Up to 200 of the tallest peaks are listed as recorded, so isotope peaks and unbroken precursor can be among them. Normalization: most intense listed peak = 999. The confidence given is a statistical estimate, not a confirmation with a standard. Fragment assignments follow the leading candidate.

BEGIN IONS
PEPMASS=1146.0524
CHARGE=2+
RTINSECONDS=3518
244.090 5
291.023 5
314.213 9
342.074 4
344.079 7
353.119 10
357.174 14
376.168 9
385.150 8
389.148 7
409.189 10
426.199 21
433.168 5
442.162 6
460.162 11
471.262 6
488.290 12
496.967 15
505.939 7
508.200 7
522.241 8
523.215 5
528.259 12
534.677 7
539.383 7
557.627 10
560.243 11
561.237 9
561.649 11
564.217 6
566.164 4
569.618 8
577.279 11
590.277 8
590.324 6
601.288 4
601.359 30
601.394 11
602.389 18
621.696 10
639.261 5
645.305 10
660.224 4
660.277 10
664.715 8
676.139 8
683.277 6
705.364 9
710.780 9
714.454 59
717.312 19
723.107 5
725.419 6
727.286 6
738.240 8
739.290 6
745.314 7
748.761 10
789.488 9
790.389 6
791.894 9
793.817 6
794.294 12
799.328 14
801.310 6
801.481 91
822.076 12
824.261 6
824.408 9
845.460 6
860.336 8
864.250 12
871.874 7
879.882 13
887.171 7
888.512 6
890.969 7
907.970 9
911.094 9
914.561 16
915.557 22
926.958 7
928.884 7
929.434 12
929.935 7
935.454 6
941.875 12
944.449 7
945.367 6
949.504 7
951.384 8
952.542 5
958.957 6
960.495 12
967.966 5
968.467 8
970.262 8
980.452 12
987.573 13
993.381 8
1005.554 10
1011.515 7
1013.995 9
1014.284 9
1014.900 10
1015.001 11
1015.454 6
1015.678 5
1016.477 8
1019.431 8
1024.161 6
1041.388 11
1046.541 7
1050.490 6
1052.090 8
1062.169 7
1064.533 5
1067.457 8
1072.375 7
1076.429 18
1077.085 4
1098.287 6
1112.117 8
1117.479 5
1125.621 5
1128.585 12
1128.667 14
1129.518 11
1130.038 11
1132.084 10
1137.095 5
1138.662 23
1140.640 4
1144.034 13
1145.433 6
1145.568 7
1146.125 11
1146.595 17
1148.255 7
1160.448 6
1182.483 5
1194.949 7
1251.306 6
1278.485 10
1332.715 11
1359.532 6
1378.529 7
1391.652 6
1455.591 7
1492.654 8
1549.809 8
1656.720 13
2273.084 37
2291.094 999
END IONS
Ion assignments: 801.481 [y7+]; 714.454 [y6+]; 601.359 [y5+]; 426.199 [b4-H2O+]; 1076.429 [b9+]; 914.561 [y8+]; 1128.667 [y10+]; 357.174 [b3+]; 488.290 [y4+]; 1278.485 [b11+]; 860.336 [b7+]; 968.467 [y17++ iso1]; 745.314 [b6+]; 471.262 [y4-NH3+]; 958.957 [y17-H2O++]; 1359.532 [b12-H2O+]; 244.090 [b2+]; 967.966 [y17++]
Call: ENLSDWDTDSDVLSLLDVVR
Estimated probability: 90%
Mods: none
Theoretical neutral mass: 2290.0965 Da
Precursor error: -2.7 ppm
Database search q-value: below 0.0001
Neutral mass: 2290.090 Da
Order not fixed by the main ion series: E1-N2, S4-W6, T8-D9, D17-R20

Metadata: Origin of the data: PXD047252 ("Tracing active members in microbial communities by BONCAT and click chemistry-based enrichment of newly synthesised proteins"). Organisms in this study: Saccharomyces cerevisiae and Escherichia coli str. K-12 substr. W3110. The sample: extract: newly synthesised protein eluate (amino acid-blocked streptavidin beads). Enzyme used for proteolysis: trypsin. Instrument used: Bruker Daltonics timsTOF series.